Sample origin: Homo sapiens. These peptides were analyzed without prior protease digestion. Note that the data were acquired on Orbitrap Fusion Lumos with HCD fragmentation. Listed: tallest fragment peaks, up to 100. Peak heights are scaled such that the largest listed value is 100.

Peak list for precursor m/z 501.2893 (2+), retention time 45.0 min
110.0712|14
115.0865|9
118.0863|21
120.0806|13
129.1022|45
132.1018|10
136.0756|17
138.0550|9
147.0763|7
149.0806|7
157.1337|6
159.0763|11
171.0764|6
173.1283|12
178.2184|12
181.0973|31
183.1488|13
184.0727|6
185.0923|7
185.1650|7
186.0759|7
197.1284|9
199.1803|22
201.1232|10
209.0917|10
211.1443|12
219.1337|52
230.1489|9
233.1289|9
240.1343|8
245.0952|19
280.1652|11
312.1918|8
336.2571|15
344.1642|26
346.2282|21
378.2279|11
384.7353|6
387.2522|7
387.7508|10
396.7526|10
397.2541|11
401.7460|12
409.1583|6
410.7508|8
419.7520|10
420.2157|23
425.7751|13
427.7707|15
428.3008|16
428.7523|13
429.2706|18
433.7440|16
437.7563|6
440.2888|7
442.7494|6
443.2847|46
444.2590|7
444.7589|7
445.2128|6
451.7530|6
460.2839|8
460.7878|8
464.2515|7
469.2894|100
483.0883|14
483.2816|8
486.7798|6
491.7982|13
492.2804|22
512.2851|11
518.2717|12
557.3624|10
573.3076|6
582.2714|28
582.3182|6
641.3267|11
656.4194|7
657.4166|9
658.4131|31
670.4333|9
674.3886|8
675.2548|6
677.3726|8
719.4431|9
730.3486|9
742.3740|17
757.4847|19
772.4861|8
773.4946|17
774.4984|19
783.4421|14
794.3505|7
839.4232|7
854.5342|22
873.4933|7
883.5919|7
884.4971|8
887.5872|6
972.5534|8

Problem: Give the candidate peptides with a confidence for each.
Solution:
- M(ox)PVTKPITV (0.99)

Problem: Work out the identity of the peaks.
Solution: [(118.0863, "y1"), (181.0973, "b2-CH4SO"), (201.1232, "y2-H2O"), (219.1337, "y2"), (245.0952, "b2"), (280.1652, "b3-CH4SO"), (312.1918, "int PIT"), (344.1642, "b3"), (427.7707, "y8++"), (429.2706, "y4"), (433.7440, "b8-H2O++"), (440.2888, "int TKPI"), (442.7494, "b8++"), (445.2128, "b4"), (469.2894, "p-CH4SO++"), (492.2804, "p-H2O++"), (557.3624, "y5"), (573.3076, "b5"), (658.4131, "y6"), (719.4431, "b7-CH4SO"), (757.4847, "y7"), (783.4421, "b7"), (854.5342, "y8"), (884.4971, "b8")]

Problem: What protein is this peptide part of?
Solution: Zinc finger protein 512B (ZNF512B, Q96KM6), residues 252 to 260.